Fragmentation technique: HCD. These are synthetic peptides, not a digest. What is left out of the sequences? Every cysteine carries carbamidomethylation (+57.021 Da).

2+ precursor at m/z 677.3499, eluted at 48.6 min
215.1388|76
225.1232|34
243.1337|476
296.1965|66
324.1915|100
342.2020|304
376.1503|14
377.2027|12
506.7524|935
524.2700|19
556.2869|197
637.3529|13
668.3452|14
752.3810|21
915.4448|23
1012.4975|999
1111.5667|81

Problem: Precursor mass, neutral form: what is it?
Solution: First m/z − 1.00728, then × 2: 1352.685 Da.

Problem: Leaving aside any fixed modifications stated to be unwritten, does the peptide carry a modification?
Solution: No, none to report.

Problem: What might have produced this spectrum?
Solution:
1) ELVPYDIFTEK 0.99

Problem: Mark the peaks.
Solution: 1012.4975 [y(8)] | 506.7524 [y(8) 2+] | 243.1337 [b(2)] | 342.2020 [b(3)] | 556.2869 [y(9) 2+] | 324.1915 [b(3)-H2O] | 1111.5667 [y(9)] | 215.1388 [a(2)] | 225.1232 [b(2)-H2O] | 915.4448 [y(7)] | 752.3810 [y(6)] | 524.2700 [y(4)] | 668.3452 [prec-H2O 2+] | 376.1503 [internal PYD] | 637.3529 [y(5)] | 377.2027 [y(3)]